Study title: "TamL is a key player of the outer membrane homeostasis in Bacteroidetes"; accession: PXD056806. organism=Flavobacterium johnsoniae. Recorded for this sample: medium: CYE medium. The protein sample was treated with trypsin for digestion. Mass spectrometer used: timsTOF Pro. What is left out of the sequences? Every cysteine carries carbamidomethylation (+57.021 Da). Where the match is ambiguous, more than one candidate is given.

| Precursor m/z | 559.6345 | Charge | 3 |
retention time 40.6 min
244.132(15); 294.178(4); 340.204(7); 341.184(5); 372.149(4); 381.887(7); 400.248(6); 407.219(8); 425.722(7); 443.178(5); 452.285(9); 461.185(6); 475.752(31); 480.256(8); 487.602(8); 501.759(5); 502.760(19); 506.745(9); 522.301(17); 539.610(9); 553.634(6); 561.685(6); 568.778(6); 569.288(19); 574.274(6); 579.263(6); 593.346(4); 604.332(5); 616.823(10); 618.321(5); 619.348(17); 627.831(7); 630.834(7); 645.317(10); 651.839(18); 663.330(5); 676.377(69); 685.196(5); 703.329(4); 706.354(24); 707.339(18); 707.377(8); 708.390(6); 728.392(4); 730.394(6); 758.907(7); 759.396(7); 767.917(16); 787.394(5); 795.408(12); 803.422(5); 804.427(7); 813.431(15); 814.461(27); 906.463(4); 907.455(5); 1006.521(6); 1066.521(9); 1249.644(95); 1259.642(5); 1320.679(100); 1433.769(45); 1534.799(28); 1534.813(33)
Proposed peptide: AATIALADHHGPAYLR
Conf.: 50%
Competing matches: AATLALADHHGPAYLR, probability 50%
The I/L forms fit the peaks equally well.
Precursor neutral mass: 1675.882 Da
Assignments (first sequence):
ion	m/z
b3	244.132
y7(2+)	407.219
int ADHH	461.185
y8(2+)	475.752
y4	522.301
precursor-H2O(3+)	553.634
y10(2+)	568.778
b12-H2O(2+)	569.288
y11-NH3(2+)	616.823
y5	619.348
y12-H2O(2+)	651.839
y6	676.377
y13-H2O(2+)	708.390
y14-H2O(2+)	758.907
y14-NH3(2+)	759.396
y14(2+)	767.917
y15(2+)	803.422
y7	813.431
y11	1249.644
y12	1320.679
y13	1433.769
y14	1534.813